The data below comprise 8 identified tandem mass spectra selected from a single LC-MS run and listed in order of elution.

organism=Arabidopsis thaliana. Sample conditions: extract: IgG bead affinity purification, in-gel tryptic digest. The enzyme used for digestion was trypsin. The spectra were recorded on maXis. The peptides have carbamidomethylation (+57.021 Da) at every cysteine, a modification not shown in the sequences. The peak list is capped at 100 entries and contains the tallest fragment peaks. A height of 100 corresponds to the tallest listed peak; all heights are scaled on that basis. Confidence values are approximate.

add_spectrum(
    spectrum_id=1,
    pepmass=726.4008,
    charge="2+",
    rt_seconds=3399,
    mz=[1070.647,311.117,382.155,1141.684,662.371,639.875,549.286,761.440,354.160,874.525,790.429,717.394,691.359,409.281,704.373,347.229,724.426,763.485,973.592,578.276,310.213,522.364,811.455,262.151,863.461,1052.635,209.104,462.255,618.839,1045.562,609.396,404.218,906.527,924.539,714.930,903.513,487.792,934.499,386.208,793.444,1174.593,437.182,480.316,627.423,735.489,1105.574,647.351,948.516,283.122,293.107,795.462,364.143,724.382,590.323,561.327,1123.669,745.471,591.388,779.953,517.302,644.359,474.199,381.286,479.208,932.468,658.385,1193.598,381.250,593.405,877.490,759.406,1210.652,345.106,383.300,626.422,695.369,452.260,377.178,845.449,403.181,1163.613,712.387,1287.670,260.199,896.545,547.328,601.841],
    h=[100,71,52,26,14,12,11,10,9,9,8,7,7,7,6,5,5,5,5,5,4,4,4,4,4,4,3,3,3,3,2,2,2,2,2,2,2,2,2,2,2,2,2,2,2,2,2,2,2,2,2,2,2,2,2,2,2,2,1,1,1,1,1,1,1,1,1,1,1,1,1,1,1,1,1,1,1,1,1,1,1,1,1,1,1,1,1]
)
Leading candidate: (+42.01)-MHAPVLVLSDSLK 99%
Formula: C65H110N16O19S | Error: +1.1 ppm | Backbone bonds with an ion: 11 of 12
Peaks accounted for: {"y2": 260.199, "y3": 347.229, "y4": 462.255, "y5": 549.286, "y6": 662.371, "y7": 761.440, "y8": 874.525, "y9": 973.592, "y10": 1070.647, "y11": 1141.684, "y12²⁺": 639.875, "b2": 311.117, "b3": 382.155, "b4": 479.208, "b5": 578.276, "b6": 691.359, "b7": 790.429, "b8": 903.513, "b8²⁺": 452.260, "b10": 1105.574, "y6-H2O": 644.359, "y10-H2O": 1052.635, "y11-H2O": 1123.669, "b2-H2O": 293.107, "b3-H2O": 364.143, "b11-H2O": 1174.593, "b12-H2O": 1287.670, "a2": 283.122, "a3": 354.160, "prec-H2O²⁺": 717.394, "int. HA": 209.104, "int. PVL": 310.213, "int. APVL": 381.250, "int. LSDS": 403.181, "int. PVLV": 409.281, "int. PVLVL": 522.364, "int. PVLVLS": 609.396}

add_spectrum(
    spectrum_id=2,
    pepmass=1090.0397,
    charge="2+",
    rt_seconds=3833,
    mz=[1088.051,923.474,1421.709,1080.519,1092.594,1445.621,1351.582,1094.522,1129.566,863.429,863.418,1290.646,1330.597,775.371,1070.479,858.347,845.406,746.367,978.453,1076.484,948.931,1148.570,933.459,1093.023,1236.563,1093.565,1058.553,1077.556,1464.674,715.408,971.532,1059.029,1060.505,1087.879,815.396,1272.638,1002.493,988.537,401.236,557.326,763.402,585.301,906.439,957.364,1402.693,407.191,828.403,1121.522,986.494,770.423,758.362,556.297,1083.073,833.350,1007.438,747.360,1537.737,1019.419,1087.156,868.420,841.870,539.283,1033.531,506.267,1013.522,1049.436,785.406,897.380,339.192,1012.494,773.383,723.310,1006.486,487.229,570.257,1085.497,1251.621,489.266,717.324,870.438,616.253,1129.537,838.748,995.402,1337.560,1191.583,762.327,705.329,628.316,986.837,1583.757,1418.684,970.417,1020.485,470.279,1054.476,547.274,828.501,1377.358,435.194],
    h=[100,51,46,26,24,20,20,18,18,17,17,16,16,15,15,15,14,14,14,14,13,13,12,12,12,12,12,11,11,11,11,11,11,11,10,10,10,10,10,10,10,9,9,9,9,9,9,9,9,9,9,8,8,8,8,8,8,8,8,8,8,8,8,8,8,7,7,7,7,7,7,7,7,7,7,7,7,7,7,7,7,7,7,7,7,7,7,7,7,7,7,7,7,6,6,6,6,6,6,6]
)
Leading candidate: GAVFNLLLDDGWDKEVMEK 90%
Formula: C98H151N23O31S | Error: -0.9 ppm | Backbone bonds with an ion: 7 of 18
Peaks accounted for: {"y3": 407.191, "y4": 506.267, "y6": 763.402, "y9": 1121.522, "y10": 1236.563, "y11": 1351.582, "y12": 1464.674, "b7": 715.408, "b8": 828.501, "b10": 1058.553, "y6-NH3": 746.367, "b6-NH3": 585.301, "b15-H2O²⁺": 828.403}

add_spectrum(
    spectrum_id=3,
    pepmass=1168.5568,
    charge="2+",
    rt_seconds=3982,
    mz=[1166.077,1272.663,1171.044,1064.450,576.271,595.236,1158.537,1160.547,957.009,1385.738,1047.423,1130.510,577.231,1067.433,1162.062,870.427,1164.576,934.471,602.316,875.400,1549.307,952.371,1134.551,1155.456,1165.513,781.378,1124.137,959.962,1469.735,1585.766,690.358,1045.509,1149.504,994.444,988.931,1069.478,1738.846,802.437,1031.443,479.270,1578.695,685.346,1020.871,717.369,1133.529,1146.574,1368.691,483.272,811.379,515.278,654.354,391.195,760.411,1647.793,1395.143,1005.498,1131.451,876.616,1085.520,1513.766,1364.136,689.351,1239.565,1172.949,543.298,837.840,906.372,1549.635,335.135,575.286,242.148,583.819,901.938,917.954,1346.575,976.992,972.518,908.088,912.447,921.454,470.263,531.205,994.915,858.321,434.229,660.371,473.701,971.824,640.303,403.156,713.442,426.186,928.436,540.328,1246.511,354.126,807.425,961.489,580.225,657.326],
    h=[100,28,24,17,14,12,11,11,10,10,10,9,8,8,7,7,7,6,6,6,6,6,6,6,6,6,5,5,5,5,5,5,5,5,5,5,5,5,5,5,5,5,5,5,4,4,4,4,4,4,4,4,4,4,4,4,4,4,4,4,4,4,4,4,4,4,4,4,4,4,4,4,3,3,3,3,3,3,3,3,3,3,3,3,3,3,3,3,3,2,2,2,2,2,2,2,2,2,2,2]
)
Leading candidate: YGNAATEDEIPMELLLGQSER 90%
Formula: C99H158N26O37S | Error: -0.5 ppm | Backbone bonds with an ion: 7 of 20
Peaks accounted for: {"y3": 391.195, "y5": 576.271, "y6": 689.351, "y7": 802.437, "y11": 1272.663, "y12": 1385.738, "b3": 335.135, "b10": 1064.450, "y16-H2O²⁺": 921.454, "b10-NH3": 1047.423}

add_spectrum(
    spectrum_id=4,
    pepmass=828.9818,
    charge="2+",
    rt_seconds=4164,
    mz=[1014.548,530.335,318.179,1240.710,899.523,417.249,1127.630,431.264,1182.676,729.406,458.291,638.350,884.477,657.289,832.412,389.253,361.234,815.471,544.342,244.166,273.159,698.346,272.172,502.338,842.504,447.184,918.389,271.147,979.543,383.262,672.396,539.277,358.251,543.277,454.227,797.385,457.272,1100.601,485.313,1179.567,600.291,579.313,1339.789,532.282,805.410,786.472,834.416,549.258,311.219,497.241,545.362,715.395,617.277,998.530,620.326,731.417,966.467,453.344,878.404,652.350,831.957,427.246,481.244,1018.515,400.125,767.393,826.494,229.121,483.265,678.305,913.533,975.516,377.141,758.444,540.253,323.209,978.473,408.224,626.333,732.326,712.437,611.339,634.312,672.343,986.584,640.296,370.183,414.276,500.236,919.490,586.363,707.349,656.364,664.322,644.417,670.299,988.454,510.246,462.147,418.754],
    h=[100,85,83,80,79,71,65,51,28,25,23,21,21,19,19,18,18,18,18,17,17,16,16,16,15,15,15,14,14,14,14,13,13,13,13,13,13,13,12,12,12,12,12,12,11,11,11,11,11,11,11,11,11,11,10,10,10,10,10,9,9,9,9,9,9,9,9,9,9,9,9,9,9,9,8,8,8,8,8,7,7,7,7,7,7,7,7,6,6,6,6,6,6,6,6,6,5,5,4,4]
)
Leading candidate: VAFVLIDGLGDVTIPK 99%
Formula: C78H129N17O22 | Error: -0.5 ppm | Backbone bonds with an ion: 11 of 15
Peaks accounted for: {"y2": 244.166, "y4": 458.291, "y6": 672.396, "y7": 729.406, "y8": 842.504, "y9": 899.523, "y10": 1014.548, "y11": 1127.630, "y12": 1240.710, "y13": 1339.789, "b3": 318.179, "b4": 417.249, "b5": 530.335, "b7": 758.444, "b8": 815.471, "b11": 1100.601, "a4": 389.253, "a5": 502.338, "int. AFVL": 431.264}

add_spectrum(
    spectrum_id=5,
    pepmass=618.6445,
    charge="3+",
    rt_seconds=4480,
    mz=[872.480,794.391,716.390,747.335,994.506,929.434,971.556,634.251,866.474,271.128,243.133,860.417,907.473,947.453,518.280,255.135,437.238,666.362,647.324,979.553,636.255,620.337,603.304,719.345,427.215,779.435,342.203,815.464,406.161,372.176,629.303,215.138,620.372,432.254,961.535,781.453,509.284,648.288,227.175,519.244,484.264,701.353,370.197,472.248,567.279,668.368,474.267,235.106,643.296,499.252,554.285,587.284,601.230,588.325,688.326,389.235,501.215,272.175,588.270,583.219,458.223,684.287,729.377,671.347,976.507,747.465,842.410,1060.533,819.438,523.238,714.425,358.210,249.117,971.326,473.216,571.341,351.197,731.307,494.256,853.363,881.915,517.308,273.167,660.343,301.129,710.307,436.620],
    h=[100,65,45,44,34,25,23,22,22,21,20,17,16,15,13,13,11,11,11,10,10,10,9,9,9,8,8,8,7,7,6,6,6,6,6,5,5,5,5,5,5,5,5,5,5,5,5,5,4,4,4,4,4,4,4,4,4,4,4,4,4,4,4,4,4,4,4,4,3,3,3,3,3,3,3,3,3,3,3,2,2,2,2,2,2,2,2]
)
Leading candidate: KGSMDDILSIFEELEK 99%
Formula: C81H132N18O29S | Error: -0.6 ppm | Backbone bonds with an ion: 8 of 15
Peaks accounted for: {"y3": 389.235, "y4": 518.280, "y5": 647.324, "y6": 794.391, "y7": 907.473, "y8": 994.506, "b6": 634.251, "b7": 747.335, "b8": 860.417, "b9": 947.453, "b10": 1060.533, "y5-H2O": 629.303, "y8-H2O": 976.507, "b5-H2O": 501.215, "b8-H2O": 842.410, "b9-H2O": 929.434, "int. DIL": 342.203, "int. EEL": 372.176, "int. FEE": 406.161, "int. IFEE": 519.244}

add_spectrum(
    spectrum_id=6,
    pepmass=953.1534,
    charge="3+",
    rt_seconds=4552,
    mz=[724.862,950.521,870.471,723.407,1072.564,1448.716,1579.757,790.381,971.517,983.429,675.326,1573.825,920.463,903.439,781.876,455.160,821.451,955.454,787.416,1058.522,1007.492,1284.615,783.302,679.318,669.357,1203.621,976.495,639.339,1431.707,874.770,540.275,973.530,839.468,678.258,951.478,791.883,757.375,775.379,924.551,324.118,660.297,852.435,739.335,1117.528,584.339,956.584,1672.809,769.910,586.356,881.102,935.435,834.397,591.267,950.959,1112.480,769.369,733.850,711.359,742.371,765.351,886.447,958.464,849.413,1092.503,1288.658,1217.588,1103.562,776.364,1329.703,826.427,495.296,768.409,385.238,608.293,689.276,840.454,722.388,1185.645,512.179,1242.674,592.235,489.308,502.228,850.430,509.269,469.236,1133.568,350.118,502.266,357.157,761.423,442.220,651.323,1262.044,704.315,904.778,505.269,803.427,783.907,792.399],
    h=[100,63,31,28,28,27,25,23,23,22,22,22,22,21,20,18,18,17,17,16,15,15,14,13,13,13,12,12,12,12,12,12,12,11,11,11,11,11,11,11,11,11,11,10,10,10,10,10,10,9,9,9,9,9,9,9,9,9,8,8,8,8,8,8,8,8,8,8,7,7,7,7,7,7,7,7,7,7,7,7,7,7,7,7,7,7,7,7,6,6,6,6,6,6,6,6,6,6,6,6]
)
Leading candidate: SIPGNTVAVQADMPFSGLTTFGTAFLSK 90%
Formula: C129H201N31O40S | Error: +0.6 ppm | Backbone bonds with an ion: 12 of 27
Peaks accounted for: {"y7": 723.407, "y8": 870.471, "y9": 971.517, "y10": 1072.564, "y11": 1185.645, "y12": 1242.674, "y13": 1329.703, "y15": 1573.825, "y15²⁺": 787.416, "y26³⁺": 886.447, "b5": 469.236, "b7": 669.357, "b9": 839.468, "b13": 1284.615, "b17": 1672.809, "b8-H2O": 722.388, "b9-H2O": 821.451}
Likely also present: FFANQALQSIDNVMMSS/2 at m/z 951.94, with y4 455.160, b6 679.318, y7 783.302, b7 792.399, b8 920.463, b9 1007.492, b13 1448.716, b14 1579.757

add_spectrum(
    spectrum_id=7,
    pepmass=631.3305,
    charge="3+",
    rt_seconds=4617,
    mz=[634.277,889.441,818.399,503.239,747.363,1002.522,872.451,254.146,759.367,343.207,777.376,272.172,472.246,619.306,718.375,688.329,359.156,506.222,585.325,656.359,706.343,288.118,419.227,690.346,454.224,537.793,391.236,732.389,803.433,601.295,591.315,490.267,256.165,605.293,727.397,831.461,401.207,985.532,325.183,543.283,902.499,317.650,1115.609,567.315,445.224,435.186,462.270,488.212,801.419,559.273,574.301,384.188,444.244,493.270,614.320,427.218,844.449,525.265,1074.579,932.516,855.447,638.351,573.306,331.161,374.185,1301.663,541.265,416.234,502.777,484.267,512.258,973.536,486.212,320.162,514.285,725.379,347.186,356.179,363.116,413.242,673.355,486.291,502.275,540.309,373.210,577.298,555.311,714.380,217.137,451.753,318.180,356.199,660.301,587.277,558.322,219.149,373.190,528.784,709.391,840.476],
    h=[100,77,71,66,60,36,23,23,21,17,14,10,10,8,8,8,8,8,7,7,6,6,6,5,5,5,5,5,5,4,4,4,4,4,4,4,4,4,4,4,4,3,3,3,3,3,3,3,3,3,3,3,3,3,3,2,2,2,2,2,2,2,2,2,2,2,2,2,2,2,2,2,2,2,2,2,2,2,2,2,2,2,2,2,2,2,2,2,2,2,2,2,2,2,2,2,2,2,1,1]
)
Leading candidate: ATVFATDAILAALMCAPR 99%
Formula: C83H138N22O24S2 | Error: +0.1 ppm | Backbone bonds with an ion: 13 of 17
Peaks accounted for: {"y2": 272.172, "y3": 343.207, "y4": 503.239, "y5": 634.277, "y6": 747.363, "y6²⁺": 374.185, "y7": 818.399, "y8": 889.441, "y8²⁺": 445.224, "y9": 1002.522, "y10": 1115.609, "y12": 1301.663, "b4": 419.227, "b5": 490.267, "b6": 591.315, "b7": 706.343, "b8": 777.376, "b11": 1074.579, "y4-NH3": 486.212, "b3-H2O": 254.146, "b6-H2O": 573.306, "b7-H2O": 688.329, "b8-H2O": 759.367, "b9-H2O": 872.451, "b10-H2O": 985.532, "a4": 391.236, "a5": 462.270, "int. LAA": 256.165, "int. ATD": 288.118, "int. VFA": 318.180, "int. FAT": 320.162, "int. ATDA": 359.156, "int. MCA": 363.116, "int. DAIL": 413.242, "int. FATD": 435.186}

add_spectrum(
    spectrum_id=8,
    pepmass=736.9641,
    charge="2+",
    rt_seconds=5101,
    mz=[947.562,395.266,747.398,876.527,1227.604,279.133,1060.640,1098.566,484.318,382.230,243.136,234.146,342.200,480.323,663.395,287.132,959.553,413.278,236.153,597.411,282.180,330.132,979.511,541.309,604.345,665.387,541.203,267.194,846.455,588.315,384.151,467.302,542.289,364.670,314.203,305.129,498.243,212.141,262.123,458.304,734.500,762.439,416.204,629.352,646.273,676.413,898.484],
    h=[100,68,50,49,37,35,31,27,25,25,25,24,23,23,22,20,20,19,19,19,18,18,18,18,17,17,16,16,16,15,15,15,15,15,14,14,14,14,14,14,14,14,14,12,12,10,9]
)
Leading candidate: VISLIASLFAGILR 90%
Formula: C70H121N17O17 | Error: +0.7 ppm | Backbone bonds with an ion: 5 of 13
Peaks accounted for: {"y4": 458.304, "y6": 676.413, "y8": 876.527, "y9": 947.562, "y10": 1060.640, "b4": 413.278, "b3-H2O": 282.180, "b4-H2O": 395.266}